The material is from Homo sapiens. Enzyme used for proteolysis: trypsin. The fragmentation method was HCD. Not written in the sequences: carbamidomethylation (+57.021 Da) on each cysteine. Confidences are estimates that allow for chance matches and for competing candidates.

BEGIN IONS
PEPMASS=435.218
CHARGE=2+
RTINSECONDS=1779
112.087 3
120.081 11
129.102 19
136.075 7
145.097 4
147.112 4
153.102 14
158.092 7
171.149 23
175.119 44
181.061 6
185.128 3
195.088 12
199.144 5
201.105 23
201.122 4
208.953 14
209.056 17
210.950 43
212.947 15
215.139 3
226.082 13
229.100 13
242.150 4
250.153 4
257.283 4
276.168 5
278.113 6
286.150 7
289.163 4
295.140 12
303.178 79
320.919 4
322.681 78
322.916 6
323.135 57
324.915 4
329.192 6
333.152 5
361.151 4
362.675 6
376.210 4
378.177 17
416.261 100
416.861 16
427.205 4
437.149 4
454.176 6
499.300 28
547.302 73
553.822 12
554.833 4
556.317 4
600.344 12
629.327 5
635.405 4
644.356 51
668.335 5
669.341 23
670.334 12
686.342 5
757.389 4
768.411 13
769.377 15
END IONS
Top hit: [Gln->pyro-Glu]-QNPMIQR
How sure: 98%
Modified residues: cyclisation to pyroglutamate on the N-terminus
Matched intensity: 58%
Cleavages seen: 5 of 6
Protein match: DNA-directed RNA polymerase III subunit RPC6 (POLR3F, Q9H1D9)
Species: Homo sapiens
Observed mass: 868.421 Da
Labelled peaks:
y1: 175.119
y2: 303.178
y3: 416.261
y4: 547.302
y5: 644.356
y5++: 322.681
b2: 226.082
b3: 323.135
b4: 454.176
y1-NH3: 158.092
y2-NH3: 286.150
b2-NH3: 209.056
b4-NH3: 437.149
a3: 295.140
int(PM-CO): 201.105
int(PM): 229.100
int(IQ): 242.150
imm R-NH3: 112.087